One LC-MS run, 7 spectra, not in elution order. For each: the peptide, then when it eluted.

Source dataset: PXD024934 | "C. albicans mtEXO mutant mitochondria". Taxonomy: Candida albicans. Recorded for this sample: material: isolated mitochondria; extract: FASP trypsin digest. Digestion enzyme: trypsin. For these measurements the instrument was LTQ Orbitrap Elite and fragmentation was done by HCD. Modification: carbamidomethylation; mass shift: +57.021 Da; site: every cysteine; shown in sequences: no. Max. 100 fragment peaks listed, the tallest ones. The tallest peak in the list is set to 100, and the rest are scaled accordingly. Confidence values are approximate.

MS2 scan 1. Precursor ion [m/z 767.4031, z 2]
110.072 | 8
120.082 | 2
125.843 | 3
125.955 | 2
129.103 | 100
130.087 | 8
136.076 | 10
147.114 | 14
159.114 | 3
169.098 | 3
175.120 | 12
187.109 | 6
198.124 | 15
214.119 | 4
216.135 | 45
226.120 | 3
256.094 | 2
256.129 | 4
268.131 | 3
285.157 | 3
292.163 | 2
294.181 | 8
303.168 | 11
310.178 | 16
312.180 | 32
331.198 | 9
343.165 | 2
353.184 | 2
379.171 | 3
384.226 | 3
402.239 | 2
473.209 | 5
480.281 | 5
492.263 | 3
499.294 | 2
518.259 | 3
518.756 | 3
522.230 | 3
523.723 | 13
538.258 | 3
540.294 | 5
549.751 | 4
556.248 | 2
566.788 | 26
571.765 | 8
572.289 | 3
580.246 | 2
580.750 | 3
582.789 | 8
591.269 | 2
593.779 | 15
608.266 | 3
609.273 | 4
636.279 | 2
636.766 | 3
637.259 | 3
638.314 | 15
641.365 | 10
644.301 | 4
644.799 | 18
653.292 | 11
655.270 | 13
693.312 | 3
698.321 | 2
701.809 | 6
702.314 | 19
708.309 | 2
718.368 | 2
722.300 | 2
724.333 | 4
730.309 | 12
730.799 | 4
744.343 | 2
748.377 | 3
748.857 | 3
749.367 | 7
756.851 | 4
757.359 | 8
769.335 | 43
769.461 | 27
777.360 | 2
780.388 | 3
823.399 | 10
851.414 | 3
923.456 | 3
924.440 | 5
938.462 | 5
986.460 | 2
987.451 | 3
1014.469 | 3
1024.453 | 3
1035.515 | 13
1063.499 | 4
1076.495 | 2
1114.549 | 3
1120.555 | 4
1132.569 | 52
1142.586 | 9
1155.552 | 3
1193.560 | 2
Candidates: {"VSSKPPSAANDAVYK": "99%"}
Peak annotations:
y1-H2O	129.103
y11	1132.569
y11++	566.788
y2	310.178
y1	147.114
y10	1035.515
internal SSK	303.168
Y immonium	136.076
y1-NH3	130.087
b2	187.109
y9	938.462
y4	480.281
b3-H2O	256.129
y11-H2O	1114.549
b4-H2O	384.226
b2-H2O	169.098
a2	159.114
b11-H2O++	518.756
internal SSK-H2O	285.157
y10++	518.259
y7	780.388
y8	851.414
internal PPSA	353.184
b5	499.294
b4	402.239
Eluted at 32.4 min

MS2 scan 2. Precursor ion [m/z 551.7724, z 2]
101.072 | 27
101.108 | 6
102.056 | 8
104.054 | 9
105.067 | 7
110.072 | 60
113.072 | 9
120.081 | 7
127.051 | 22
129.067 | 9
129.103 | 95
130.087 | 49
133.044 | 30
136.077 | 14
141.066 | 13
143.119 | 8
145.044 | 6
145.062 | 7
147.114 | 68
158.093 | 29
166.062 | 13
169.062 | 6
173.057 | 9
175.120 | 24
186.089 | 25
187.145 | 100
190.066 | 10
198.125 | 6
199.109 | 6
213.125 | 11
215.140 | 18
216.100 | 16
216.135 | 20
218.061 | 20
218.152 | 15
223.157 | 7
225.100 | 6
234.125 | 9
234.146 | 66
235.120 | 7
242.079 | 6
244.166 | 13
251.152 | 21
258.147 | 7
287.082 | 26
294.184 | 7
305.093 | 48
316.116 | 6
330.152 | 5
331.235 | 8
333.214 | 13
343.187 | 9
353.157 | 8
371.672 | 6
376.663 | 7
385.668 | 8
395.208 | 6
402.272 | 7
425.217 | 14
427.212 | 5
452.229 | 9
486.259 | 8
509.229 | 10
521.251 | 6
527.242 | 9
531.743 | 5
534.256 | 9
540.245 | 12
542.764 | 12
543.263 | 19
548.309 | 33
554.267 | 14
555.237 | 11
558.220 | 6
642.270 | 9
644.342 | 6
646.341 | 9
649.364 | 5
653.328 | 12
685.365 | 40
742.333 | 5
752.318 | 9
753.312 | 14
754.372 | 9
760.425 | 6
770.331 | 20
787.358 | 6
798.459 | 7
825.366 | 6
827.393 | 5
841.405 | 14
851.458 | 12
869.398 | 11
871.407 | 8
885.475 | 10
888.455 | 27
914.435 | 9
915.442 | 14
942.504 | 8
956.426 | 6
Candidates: {"CGSIHSQVSK": "99%"}
Peak annotations:
y1-H2O	129.103
y1	147.114
y2	234.146
H immonium	110.072
y1-NH3	130.087
b3	305.093
y6	685.365
y5	548.309
a1	133.044
Q immonium	101.072
b3-H2O	287.082
internal GS-H2O	127.051
internal IH	251.152
b7	770.331
y2-H2O	216.135
b2	218.061
prec-NH3++	543.263
internal SQ	216.100
a8	841.405
internal SIHS	425.217
y3	333.214
prec-H2O++	542.764
b5	555.237
b8	869.398
a2	190.066
internal HSQV	452.229
b6	642.270
y6++	343.187
b7-H2O	752.318
a5	527.242
y9	942.504
internal HSQ	353.157
b7++	385.668
internal IH-CO	223.157
internal GSI	258.147
internal GS	145.062
b7-H2O++	376.663
internal GSIH	395.208
b9	956.426
K immonium	101.108
internal HS	225.100
a7	742.333
Eluted at 33.5 min

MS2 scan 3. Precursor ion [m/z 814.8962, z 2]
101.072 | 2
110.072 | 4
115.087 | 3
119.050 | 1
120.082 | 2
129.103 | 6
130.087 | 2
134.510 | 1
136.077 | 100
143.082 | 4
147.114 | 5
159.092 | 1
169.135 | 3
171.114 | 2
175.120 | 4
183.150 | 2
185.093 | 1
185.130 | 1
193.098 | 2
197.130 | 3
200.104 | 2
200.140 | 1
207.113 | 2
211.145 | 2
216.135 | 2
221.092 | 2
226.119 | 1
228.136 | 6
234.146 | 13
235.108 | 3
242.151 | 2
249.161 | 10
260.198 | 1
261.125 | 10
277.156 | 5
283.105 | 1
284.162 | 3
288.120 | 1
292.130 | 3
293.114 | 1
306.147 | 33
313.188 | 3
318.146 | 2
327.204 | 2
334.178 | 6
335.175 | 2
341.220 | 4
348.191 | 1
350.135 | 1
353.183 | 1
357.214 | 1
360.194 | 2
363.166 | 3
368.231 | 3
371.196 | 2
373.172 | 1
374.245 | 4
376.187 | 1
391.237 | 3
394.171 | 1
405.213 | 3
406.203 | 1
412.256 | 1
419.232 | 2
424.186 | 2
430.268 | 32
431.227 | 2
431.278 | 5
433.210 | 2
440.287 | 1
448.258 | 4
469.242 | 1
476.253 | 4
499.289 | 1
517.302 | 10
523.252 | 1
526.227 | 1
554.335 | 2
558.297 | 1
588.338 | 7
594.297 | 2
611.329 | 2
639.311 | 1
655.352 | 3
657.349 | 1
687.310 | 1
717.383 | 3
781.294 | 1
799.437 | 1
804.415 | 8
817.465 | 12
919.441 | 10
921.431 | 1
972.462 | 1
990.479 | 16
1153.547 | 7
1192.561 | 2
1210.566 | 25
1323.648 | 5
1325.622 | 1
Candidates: {"AAYLGYADSEASPVSK": "99%"}
Peak annotations:
Y immonium	136.077
b3	306.147
y4	430.268
y12	1210.566
y10	990.479
y2	234.146
y5	517.302
internal YL-CO	249.161
y9	919.441
y8	804.415
y11	1153.547
y6	588.338
y1-H2O	129.103
internal YLG	334.178
y1	147.114
y13	1323.648
internal YL	277.156
b5	476.253
a5	448.258
b2	143.082
y7	717.383
internal AY	235.108
internal SPV	284.162
internal GYA	292.130
a2	115.087
internal PV	197.130
a4	391.237
internal PV-CO	169.135
internal AYLG	405.213
internal AY-CO	207.113
y2-H2O	216.135
y12-H2O	1192.561
y1-NH3	130.087
internal SPVS	371.196
internal GY	221.092
internal GY-CO	193.098
b4	419.232
internal LG	171.114
y10-H2O	972.462
b6	639.311
internal AYL	348.191
y4-H2O	412.256
internal YAD	350.135
internal SP	185.093
internal SEA	288.120
y5-H2O	499.289
Eluted at 67.5 min

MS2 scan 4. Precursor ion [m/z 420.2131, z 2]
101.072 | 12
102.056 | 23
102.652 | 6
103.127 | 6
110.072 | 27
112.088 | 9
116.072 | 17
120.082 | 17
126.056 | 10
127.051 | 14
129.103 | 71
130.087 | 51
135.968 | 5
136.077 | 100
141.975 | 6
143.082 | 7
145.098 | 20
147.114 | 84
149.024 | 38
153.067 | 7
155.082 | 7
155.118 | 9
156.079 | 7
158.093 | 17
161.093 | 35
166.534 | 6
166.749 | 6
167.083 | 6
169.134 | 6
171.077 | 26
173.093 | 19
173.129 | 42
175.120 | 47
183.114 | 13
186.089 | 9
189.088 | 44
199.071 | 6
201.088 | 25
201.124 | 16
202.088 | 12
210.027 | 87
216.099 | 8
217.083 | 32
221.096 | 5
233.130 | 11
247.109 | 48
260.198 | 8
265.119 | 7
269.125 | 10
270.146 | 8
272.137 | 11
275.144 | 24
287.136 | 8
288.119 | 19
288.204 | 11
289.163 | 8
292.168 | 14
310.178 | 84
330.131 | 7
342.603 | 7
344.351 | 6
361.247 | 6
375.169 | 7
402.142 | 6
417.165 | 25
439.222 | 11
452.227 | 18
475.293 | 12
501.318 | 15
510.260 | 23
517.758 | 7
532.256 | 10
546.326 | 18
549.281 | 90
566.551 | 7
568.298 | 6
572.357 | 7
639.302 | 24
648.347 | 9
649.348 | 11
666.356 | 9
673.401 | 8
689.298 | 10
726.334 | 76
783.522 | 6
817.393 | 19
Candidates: {"LSEAEYK": "99%"}
Peak annotations:
Y immonium	136.077
y1	147.114
y2	310.178
y6	726.334
y1-H2O	129.103
y1-NH3	130.087
a2	173.129
internal SEAE	417.165
y5	639.302
y4	510.260
E immonium	102.056
internal SEA	288.119
b2	201.124
y2-H2O	292.168
b2-H2O	183.114
y3	439.222
internal EAE	330.131
Eluted at 26.9 min

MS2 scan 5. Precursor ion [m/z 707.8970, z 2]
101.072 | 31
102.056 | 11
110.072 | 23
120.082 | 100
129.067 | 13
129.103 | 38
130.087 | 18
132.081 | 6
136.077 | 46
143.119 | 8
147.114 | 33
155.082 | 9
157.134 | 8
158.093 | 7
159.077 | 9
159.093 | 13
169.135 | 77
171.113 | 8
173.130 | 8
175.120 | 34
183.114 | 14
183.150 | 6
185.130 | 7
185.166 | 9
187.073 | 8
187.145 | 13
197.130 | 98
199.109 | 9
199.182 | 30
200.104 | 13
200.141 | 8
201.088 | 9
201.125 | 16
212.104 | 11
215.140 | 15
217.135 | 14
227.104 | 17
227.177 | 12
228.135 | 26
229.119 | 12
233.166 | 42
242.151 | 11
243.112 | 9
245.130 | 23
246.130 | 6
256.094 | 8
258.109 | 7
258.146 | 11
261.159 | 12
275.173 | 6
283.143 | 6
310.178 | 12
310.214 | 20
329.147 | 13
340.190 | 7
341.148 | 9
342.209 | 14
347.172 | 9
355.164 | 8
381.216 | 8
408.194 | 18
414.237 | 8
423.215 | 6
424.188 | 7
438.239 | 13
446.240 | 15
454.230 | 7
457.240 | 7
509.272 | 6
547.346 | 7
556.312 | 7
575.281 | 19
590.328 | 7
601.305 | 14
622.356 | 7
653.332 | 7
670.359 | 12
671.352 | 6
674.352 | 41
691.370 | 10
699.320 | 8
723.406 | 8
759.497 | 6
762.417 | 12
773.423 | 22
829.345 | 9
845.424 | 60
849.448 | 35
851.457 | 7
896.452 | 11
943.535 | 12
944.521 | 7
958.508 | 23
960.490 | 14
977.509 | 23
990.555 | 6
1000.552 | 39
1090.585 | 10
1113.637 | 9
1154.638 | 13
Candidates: {"FIPVLPFYYQK": "99%"}
Peak annotations:
F immonium	120.082
y6	845.424
Y immonium	136.077
a2	233.166
y1-H2O	129.103
y1	147.114
Q immonium	101.072
y7	958.508
internal IPV	310.214
y1-NH3	130.087
internal PFY	408.194
y4	601.305
y9	1154.638
y3	438.239
b2	261.159
y2-NH3	258.146
internal PFYYQ	699.320
y6++	423.215
y2	275.173
Eluted at 137.4 min

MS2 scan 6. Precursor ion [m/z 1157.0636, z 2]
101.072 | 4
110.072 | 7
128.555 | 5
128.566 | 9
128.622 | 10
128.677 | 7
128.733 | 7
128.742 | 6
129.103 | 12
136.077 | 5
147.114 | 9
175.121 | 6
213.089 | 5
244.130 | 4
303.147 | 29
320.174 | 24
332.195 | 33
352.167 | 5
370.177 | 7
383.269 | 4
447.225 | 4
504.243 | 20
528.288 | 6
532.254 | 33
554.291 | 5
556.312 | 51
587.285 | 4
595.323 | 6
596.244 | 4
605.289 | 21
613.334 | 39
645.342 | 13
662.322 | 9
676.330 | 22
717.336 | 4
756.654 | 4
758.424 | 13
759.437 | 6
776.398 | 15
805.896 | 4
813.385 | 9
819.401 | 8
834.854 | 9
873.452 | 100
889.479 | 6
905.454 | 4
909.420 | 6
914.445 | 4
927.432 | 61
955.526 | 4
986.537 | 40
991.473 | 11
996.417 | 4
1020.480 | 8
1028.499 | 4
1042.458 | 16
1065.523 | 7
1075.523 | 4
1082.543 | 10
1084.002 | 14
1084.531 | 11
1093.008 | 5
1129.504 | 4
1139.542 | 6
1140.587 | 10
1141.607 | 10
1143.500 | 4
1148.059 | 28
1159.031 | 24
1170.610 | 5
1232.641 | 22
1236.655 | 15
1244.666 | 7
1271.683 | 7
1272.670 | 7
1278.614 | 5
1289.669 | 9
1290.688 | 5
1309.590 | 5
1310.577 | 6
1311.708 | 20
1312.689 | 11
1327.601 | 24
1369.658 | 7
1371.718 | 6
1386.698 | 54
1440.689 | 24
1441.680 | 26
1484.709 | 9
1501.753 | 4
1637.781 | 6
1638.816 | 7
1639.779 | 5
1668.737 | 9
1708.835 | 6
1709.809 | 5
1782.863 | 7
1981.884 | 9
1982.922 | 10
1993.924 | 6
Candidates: {"YRPDIIDLPSTN[Deamidated]GGHATGDGQK": "99%"}
Peak annotations:
b7	873.452
y10	927.432
b12	1386.698
b8	986.537
b4	532.254
y3	332.195
b2-NH3	303.147
prec-H2O++	1148.059
y15 isotope	1441.680
y14	1327.601
y15	1440.689
b2	320.174
y7	676.330
y6	605.289
y5	504.243
y11	1042.458
b21++	1084.002
b5	645.342
b6	758.424
y1-H2O	129.103
b19++	991.473
y8	813.385
y1	147.114
b15++	819.401
b12-NH3	1369.658
H immonium	110.072
b11	1271.683
y14-NH3	1310.577
y20	1993.924
b15	1637.781
b16	1708.835
y10-H2O	909.420
internal PD	213.089
y14-H2O	1309.590
Y immonium	136.077
b10	1170.610
b17++	905.454
y6-H2O	587.285
y21++	1075.523
y12	1143.500
Q immonium	101.072
y4	447.225
Eluted at 70.0 min

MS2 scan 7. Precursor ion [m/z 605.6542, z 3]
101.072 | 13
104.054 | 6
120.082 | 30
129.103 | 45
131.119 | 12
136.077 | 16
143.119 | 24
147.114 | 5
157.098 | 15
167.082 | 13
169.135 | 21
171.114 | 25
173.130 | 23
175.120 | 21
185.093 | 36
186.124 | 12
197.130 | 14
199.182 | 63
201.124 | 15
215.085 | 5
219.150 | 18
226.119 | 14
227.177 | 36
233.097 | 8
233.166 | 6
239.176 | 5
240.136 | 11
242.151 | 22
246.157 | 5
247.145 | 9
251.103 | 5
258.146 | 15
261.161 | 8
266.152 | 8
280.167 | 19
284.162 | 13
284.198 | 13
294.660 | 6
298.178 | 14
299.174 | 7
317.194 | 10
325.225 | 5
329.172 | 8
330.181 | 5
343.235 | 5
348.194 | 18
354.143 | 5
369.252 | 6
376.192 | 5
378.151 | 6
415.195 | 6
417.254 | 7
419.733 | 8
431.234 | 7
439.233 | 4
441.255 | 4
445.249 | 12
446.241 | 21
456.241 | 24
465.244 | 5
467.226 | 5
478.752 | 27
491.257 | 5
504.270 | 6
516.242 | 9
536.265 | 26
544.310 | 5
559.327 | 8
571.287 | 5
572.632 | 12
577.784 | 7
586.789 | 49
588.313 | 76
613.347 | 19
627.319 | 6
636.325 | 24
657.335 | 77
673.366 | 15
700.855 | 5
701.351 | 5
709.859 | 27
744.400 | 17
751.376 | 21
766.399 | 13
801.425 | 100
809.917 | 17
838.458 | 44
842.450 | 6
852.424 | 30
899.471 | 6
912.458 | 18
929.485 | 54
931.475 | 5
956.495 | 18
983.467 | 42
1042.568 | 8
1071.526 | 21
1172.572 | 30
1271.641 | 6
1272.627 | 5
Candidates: {"VPSIFVTN[Deamidated]GGGKPEQQR": "99%"}
Peak annotations:
y5	657.335
y11++	586.789
F immonium	120.082
y11	1172.572
y9++	478.752
y13++	709.859
y10++	536.265
y12++	636.325
a2	169.135
y1	175.120
y10	1071.526
internal PSI-H2O	280.167
y9	956.495
internal SIF	348.194
y15++	809.917
b2	197.130
internal PSI	298.178
Q immonium	101.072
y14++	766.399
b3	284.162
y16+++	572.632
internal PSIF	445.249
b3-H2O	266.152
y5++	329.172
y11-H2O++	577.784
y3	431.234
y8	899.471
y12	1271.641
y7	842.450
y12-H2O++	627.319
y13-NH3++	701.351
y13-H2O++	700.855
internal SIF-H2O	330.181
Eluted at 64.3 min